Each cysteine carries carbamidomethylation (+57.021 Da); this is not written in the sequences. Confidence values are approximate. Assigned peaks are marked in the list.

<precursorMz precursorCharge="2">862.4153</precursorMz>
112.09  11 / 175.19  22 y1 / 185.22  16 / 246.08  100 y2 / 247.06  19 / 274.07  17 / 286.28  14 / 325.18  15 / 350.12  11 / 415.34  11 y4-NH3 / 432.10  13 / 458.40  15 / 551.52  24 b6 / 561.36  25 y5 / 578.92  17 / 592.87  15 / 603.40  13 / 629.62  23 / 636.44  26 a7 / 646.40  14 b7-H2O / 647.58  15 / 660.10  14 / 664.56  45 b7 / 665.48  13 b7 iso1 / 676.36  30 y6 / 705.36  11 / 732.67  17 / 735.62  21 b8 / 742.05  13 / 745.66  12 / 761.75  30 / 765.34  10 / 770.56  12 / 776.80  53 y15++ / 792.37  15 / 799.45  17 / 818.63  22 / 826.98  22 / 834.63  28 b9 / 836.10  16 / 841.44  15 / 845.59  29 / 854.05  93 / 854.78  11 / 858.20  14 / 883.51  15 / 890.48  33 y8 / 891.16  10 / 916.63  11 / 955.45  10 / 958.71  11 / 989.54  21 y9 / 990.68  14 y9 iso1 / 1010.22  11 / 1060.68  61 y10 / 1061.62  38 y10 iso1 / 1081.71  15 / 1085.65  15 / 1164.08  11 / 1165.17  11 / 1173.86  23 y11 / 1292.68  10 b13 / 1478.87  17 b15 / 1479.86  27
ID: TASGPHIAVVDDEADAR
Chance of being right: 0.99
Precursor mass error: -0.7 ppm
Explained intensity: 46%
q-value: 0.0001
Measured neutral mass: 1722.816 Da
Order not fixed by the main ion series: T1-A2, S3-H6, V10-D11, A14-D15

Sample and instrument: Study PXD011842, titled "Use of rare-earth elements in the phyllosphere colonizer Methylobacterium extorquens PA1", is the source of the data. The sample was taken from Methylorubrum extorquens PA1. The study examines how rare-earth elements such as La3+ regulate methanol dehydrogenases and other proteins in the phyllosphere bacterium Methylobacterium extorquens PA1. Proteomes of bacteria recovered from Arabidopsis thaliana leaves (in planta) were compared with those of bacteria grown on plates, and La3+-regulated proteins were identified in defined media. Recorded for this sample: strain: PA1; material: bacterial cells. For digestion, trypsin was used. MS/MS on Orbitrap Fusion, fragmentation by HCD. Expect fragment mass errors of up to 0.5 m/z.